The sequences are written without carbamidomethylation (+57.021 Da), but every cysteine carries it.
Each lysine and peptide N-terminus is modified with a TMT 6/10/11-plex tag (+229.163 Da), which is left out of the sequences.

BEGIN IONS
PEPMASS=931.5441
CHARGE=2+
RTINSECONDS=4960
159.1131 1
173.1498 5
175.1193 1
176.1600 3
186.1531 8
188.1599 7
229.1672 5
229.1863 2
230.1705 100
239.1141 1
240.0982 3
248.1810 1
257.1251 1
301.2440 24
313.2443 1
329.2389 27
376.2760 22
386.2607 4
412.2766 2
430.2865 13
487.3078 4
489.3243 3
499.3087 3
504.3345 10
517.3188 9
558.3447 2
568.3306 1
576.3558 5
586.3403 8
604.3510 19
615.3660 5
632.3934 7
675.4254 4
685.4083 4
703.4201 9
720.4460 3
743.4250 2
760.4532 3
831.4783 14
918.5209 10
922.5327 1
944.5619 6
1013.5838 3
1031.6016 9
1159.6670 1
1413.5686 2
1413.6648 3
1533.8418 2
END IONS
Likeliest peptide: VTSSVQLSAQQQK
Estimated probability: 0.99
PTMs: only the fixed ones
Chemical formula: C74[13C]8H142N20[15N]2O26
Share of listed intensity explained: 86%
Backbone bonds with an ion: 12 of 12
Measured neutral mass: 1861.074 Da
Stretches of unproven order: none
Fragment assignments:
tag ion 230.17
QQ internal 257.13
a1 301.24
b1 329.24
y1 376.28
b2-H2O 412.28
b2 430.29
y2-NH3 487.31
a3 489.32
b3-H2O 499.31
y2 504.33
b3 517.32
a4 576.36
b4-H2O 586.34
b4 604.35
y3-NH3 615.37
y3 632.39
a5 675.43
b5-H2O 685.41
b5 703.42
y4-NH3 743.43
y4 760.45
b6 831.48
y6 918.52
precursor-H2O^2 922.53
b7 944.56
b8-H2O 1013.58
b8 1031.60
y8 1159.67
y12 1533.84

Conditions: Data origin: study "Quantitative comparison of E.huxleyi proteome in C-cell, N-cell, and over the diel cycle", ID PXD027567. Species of origin: Emiliania huxleyi. The enzyme used for digestion was trypsin. Instrument and fragmentation method: Q Exactive HF, HCD.